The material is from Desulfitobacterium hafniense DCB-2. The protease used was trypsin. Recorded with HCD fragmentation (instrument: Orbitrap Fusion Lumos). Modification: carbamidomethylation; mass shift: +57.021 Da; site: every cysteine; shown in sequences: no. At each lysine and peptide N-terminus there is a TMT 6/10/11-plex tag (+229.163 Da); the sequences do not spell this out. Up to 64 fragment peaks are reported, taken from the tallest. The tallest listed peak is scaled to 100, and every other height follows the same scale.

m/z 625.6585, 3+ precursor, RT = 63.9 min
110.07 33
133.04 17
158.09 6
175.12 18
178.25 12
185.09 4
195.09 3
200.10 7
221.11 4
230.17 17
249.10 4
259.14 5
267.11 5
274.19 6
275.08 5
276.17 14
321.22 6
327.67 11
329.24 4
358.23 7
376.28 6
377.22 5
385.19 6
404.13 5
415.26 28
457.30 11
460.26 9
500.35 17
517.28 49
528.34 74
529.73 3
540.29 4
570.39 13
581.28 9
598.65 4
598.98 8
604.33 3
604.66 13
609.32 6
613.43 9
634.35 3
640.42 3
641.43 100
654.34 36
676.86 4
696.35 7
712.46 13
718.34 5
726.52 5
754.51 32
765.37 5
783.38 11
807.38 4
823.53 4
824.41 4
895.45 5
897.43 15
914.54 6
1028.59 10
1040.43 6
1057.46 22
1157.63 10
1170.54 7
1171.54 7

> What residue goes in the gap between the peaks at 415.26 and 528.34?
The peaks are 113.08 apart, matching leucine or isoleucine (L/I) with residue mass 113.08.

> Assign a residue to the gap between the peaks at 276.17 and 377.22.
Gap 101.05: threonine (T), residue mass 101.05.

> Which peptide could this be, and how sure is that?
QGLLICNEHGM(+15.99)TTR
Confidence in the match: 99%

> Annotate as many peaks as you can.
y1 at 175.12 | y2 at 276.17 | y3 at 377.22 | y5 at 581.28 | y6 at 718.34 | b1 at 358.23 | b2 at 415.26 | b3 at 528.34 | b4 at 641.43 | b5 at 754.51 | b6 at 914.54 | b7 at 1028.59 | b8 at 1157.63 | y1-NH3 at 158.09 | y2-NH3 at 259.14 | y4-CH4SO at 460.26 | y5-CH4SO at 517.28 | y6-CH4SO at 654.34 | y7-CH4SO at 783.38 | y8-CH4SO at 897.43 | y9-CH4SO at 1057.46 | y10-CH4SO at 1170.54 | a3 at 500.35 | a4 at 613.43 | a5 at 726.52 | prec-CH4SO(3+) at 604.33 | int(HG) at 195.09 | int(EH-H2O) at 249.10 | int(EH) at 267.11 | int(CN) at 275.08 | int(CNE) at 404.13 | H immonium at 110.07 | C(cam) immonium at 133.04 | tag ion at 230.17 | y10-CH4SO iso1 at 1171.54

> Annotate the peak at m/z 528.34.
m/z 528.34: b3, the first 3 residues (QGL), charge 1+.

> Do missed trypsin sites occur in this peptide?
It has none.

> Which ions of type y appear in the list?
y1, y2, y3, y5 and y6.